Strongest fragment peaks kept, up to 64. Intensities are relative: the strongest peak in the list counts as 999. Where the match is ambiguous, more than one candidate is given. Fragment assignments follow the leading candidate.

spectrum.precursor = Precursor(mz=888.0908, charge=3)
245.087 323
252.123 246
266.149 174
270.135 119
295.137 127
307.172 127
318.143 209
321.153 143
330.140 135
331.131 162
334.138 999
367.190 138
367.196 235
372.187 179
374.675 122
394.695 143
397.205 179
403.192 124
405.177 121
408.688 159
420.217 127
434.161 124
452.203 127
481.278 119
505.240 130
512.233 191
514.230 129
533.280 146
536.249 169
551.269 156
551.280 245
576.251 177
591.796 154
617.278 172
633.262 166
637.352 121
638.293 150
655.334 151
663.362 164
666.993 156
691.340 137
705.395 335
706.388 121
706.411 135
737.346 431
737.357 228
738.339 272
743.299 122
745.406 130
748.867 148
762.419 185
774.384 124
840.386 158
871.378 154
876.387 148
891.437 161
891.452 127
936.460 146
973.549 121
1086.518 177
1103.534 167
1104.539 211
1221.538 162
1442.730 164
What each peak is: 334.138: y3; 405.177: y4; 576.251: y7; 1221.538: y14; 551.280: b5; 737.346: b7; 1103.534: b11; 533.280: b5-H2O; 1086.518: b11-NH3; 266.149: int(PPA); 367.196: int(PPAT); 397.205: int(PLGE); 1104.539: b11 isotope
Candidates, best first:
1) DPQPLGEPPATPAAVGPTTMASGGGAPM(ox)A - 85%
Modifications: oxidation on M28
Molecular formula: C113H180N30O40S2
Calculated mass: 2661.2415 Da
Share of listed intensity explained: 30%
Backbone bonds with an ion: 7 of 28
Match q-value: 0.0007

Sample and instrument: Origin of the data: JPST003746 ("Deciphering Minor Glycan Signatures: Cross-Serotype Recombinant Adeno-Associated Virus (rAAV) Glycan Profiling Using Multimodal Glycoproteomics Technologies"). The study profiles minor glycan signatures in recombinant adeno-associated virus preparations across serotypes using lectin microarrays and LC-MS/MS glycoproteomics. Runs compare Urtica dioica lectin (UDA) single-step protein-level enrichment with UDA protein/glycopeptide dual enrichment around Asp-N digestion, on vectors of different serotypes including empty capsids. Conditions of this sample: organism: adeno-associated virus (recombinant vector); material: purified recombinant AAV vector preparation. Digest: Asp-N. The data come from timsTOF fleX MALDI-2.